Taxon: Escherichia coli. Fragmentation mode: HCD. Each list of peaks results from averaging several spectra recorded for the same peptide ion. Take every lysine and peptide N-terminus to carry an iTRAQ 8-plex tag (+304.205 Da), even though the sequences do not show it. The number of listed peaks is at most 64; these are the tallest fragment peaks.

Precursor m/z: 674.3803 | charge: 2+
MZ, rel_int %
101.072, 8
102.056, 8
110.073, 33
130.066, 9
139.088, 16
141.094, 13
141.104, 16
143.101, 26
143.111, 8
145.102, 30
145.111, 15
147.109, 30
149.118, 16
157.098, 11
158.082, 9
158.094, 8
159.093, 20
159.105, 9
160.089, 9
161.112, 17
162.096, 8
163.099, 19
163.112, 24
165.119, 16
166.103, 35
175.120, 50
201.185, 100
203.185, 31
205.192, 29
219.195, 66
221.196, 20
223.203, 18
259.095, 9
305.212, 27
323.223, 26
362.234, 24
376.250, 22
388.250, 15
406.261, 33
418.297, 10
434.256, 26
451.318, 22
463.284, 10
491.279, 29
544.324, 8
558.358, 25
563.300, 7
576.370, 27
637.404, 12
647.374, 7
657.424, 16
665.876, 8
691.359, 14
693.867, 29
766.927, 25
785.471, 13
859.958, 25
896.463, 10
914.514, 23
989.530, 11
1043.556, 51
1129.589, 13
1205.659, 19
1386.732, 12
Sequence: EEQLANIAR, 99%
Monoisotopic mass: 1346.7461 Da
Cleavages seen: 6 of 8
Protein: Transketolase 1 (tktA, P27302)
Position in protein: 530-538
Protein's organism: Escherichia coli
Fragment annotation: {"101.072": "immonium Q", "102.056": "immonium E", "158.094": "y1-NH3", "175.120": "y1", "305.212": "cleaved tag", "406.261": "a1", "434.256": "b1", "544.324": "y5", "563.300": "b2", "665.876": "precursor-NH3++", "691.359": "b3", "785.471": "y7", "914.514": "y8", "989.530": "b6"}